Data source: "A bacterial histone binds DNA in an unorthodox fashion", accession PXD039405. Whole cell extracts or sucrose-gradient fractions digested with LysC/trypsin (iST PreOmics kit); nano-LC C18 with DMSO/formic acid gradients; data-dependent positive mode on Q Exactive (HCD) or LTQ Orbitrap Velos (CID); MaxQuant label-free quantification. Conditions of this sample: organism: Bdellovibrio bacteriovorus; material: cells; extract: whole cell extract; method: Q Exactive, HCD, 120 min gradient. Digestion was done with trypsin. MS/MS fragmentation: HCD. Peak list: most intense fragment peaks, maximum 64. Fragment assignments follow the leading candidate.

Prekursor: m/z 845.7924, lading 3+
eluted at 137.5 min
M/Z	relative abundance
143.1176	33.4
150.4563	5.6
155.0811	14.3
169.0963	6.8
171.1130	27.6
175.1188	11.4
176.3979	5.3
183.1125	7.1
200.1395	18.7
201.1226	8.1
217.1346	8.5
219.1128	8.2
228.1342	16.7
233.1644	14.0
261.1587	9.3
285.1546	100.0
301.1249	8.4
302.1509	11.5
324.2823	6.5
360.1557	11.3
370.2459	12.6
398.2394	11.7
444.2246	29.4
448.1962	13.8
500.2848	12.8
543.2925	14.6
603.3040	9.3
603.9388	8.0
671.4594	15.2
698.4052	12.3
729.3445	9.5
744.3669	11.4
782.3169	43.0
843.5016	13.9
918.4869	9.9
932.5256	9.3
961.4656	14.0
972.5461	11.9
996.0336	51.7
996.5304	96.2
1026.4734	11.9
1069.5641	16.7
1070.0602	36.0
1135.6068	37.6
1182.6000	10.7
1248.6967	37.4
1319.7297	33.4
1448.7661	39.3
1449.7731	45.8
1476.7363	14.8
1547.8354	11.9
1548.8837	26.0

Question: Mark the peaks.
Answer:
* 285.1546 = b3
* 996.5304 = y19++ M+1
* 996.0336 = y19++
* 1449.7731 = y13 M+1
* 1448.7661 = y13
* 1135.6068 = y10
* 1248.6967 = y11
* 1070.0602 = y20++ M+1
* 143.1176 = a2
* 1319.7297 = y12
* 444.2246 = internal-PGFAA
* 171.1130 = b2
* 200.1395 = internal-IN-CO
* 228.1342 = internal-IN
* 1069.5641 = y20++
* 671.4594 = y6
* 543.2925 = internal-PGFAAV
* 155.0811 = internal-PG
* 233.1644 = internal-IF-CO
* 843.5016 = y8
* 370.2459 = a4
* 1547.8354 = y14
* 972.5461 = y9
* 398.2394 = b4
* 302.1509 = internal-FPG
* 175.1188 = y1
* 261.1587 = internal-IF
* 219.1128 = internal-FA

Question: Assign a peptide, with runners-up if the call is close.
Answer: GINIFPGFAAVEALYEGDKIVGVR
Assignment confidence: firm

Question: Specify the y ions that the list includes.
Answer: y1, y6, y8, y9, y10, y11, y12, y13, y14, y19 and y20.

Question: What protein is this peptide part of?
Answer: Electron transfer flavoprotein-ubiquinone oxidoreductase (B9G79_13825, A0A1Z3NAT1, Bdellovibrio bacteriovorus), residues 152 to 175.

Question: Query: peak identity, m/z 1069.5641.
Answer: The peak at m/z 1069.5641 is y20++: the last 20 residues (FPGFAAVEALYEGDKIVGVR), charge 2+.